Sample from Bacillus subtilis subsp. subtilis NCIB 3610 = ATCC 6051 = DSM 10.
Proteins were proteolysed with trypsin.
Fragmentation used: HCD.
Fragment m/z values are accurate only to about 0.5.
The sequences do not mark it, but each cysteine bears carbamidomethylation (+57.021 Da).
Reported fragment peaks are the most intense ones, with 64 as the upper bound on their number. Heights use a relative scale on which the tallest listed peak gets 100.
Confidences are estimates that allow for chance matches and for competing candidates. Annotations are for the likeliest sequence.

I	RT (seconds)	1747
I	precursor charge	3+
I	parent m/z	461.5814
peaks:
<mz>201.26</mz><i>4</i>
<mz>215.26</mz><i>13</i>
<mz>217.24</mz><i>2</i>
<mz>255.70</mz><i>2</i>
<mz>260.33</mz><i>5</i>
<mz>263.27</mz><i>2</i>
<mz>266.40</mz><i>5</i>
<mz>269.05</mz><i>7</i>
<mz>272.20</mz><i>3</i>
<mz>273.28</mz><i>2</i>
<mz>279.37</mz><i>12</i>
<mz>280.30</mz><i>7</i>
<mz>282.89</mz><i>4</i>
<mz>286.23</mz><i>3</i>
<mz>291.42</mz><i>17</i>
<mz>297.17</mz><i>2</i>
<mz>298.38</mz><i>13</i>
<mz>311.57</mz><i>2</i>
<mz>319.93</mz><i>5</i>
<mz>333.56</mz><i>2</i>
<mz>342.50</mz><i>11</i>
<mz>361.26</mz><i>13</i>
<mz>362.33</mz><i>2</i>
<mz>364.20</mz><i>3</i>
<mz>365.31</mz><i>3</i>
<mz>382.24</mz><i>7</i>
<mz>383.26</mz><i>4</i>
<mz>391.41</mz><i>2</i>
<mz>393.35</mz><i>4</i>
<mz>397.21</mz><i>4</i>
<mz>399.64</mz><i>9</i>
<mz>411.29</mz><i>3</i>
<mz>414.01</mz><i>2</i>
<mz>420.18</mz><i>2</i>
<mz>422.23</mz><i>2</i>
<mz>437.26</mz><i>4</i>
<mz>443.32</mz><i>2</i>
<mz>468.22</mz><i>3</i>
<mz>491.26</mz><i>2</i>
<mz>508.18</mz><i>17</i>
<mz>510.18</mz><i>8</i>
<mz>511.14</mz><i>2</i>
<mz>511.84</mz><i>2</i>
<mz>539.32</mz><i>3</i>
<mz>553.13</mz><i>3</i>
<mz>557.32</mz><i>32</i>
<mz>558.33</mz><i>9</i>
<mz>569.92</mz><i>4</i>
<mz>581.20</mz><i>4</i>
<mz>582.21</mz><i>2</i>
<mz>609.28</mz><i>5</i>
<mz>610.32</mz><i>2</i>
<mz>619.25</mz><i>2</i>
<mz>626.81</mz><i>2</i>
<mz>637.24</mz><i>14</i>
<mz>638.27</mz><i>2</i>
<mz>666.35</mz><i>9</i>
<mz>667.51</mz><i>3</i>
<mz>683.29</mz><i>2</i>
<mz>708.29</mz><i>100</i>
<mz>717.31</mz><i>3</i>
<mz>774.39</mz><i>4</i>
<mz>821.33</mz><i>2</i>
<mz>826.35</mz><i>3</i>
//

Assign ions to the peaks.
260.33 (y2) | 279.37 (y5 2+) | 361.26 (y3) | 362.33 (y3 isotope) | 364.20 (b3-H2O) | 382.24 (b3) | 437.26 (y8 2+) | 443.32 (y4-NH3) | 510.18 (b4) | 511.14 (b4 isotope) | 539.32 (y5-H2O) | 557.32 (y5) | 558.33 (y5 isotope) | 569.92 (y10 2+) | 609.28 (b5) | 610.32 (b5 isotope) | 666.35 (b6) | 667.51 (b6 isotope) | 717.31 (y6) | 774.39 (y7) | 826.35 (b7)

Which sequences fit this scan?
LMHQVGCPVTIK
ID confidence: firm